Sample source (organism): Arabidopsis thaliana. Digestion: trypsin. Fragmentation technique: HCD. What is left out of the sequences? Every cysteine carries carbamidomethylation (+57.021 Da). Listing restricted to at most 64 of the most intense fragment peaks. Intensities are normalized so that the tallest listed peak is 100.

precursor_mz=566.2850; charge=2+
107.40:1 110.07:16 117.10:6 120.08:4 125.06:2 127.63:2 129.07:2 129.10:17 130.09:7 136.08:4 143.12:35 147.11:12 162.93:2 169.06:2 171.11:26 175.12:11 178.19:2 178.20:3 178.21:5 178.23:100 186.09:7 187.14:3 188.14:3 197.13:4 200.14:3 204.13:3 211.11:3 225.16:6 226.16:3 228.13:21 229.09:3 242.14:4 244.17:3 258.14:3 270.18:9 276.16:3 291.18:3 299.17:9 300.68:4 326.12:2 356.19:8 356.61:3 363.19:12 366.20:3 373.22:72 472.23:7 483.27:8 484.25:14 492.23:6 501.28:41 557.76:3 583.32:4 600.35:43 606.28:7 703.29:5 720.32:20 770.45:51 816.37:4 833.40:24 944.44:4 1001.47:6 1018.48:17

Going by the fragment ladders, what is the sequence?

Precursor m/z 566.2850 at 2+ works out to 1130.555 Da neutral mass.

Take water plus a proton (19.018) as the start and read the y series from the C-terminus:
y1 147.11: +128.09 = K
y3 363.19: +216.08 = tentatively D + T, or E + S, order unknown
y4 492.23: +129.04 = E
y5 606.28: +114.05 = N
y6 720.32: +114.04 = N
y7 833.40: +113.08 = L/I
y9 1018.48: +185.08 = tentatively A + N, or G + Q, order unknown
The gap from the last y ion to the whole peptide (MH+) is 113.08, which corresponds to L/I

Series: b; read from: N-terminus; start: a proton (1.007):
b2 171.11: +170.10 = tentatively A + V, or G + L/I, order unknown
b3 299.17: +128.06 = Q

Joining the ladders at b 171.11 and y 1018.48: 57.02 = G

These singly charged ions give only part of the sequence: LGQLNNE[gap 216.08]K. L is written for L/I.

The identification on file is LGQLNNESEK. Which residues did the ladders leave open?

SE weighs 216.075, for the gap of 216.08.
Peptide mass: 1130.557 Da (calculated).

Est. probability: 99%
Assigned peaks: 129.10 -> y1-H2O, 130.09 -> y1-NH3, 143.12 -> a2, 147.11 -> y1, 171.11 -> b2, 258.14 -> y2-H2O, 299.17 -> b3, 356.19 -> internal QLN, 363.19 -> y3, 472.23 -> y8-H2O 2+, 492.23 -> y4, 606.28 -> y5, 703.29 -> y6-NH3, 720.32 -> y6, 816.37 -> y7-NH3, 833.40 -> y7, 944.44 -> y8-NH3, 1018.48 -> y9